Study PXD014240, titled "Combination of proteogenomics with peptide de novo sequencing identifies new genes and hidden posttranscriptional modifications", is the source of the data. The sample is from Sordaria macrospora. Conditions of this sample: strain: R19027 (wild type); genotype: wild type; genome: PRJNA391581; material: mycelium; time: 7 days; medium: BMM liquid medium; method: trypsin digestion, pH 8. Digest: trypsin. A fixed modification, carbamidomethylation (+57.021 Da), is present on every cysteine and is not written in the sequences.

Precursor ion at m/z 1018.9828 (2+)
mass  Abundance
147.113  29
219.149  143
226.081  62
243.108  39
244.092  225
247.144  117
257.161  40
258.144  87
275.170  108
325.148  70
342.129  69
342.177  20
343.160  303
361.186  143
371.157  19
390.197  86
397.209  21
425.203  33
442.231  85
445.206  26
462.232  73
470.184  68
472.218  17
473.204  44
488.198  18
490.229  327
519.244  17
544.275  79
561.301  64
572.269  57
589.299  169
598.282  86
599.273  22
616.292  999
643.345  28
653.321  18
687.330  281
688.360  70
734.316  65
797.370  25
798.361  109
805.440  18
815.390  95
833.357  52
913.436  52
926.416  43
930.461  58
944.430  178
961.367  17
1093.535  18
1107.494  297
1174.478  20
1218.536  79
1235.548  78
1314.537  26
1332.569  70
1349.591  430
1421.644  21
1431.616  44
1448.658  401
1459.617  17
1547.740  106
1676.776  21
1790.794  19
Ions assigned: 147.113 y(1) +K, 275.170 y(2) +Q, 390.197 y(3) +D, 519.244 y(4) +E, 616.292 y(5) +P, 687.330 y(6) +A, 815.390 y(7) +Q, 944.430 y(8) +E, 1107.494 y(9) +Y, 1235.548 y(10) +Q, 1349.591 y(11) +N, 1448.658 y(12) +V, 1547.740 y(13) +V, 1676.776 y(14) +E, 1790.794 y(15) +N, 247.144 b(2) +FV, 361.186 b(3) +N, 490.229 b(4) +E, 589.299 b(5) +V, 688.360 b(6) +V, 930.461 b(8) +NQ, 1093.535 b(9) +Y, 1421.644 b(12) +EQA, 257.161 y(2)-H2O, 258.144 y(2)-NH3, 598.282 y(5)-H2O, 599.273 y(5)-NH3, 797.370 y(7)-H2O, 798.361 y(7)-NH3, 926.416 y(8)-H2O, 1218.536 y(10)-NH3, 1332.569 y(11)-NH3, 1431.616 y(12)-NH3, 472.218 b(4)-H2O, 473.204 b(4)-NH3, 572.269 b(5)-NH3, 913.436 b(8)-NH3, 219.149 a(2), 462.232 a(4), 561.301 a(5), 226.081 NE-H2O internal, 243.108 NQ internal, 244.092 NE internal, 325.148 VNE-H2O internal, 342.129 PED internal, 342.177 VNQ internal, 343.160 VNE internal, 442.231 VNEV internal, 470.184 PEDQ internal
Proposed peptides:
  FVNEVVNQYEQAPEDQK - 99%
Modified residues: none
Elemental formula: C89H133N23O32
Calculated monoisotopic mass: 2035.9487 Da
Backbone bonds with an ion: 15 of 16
Species: Sordaria macrospora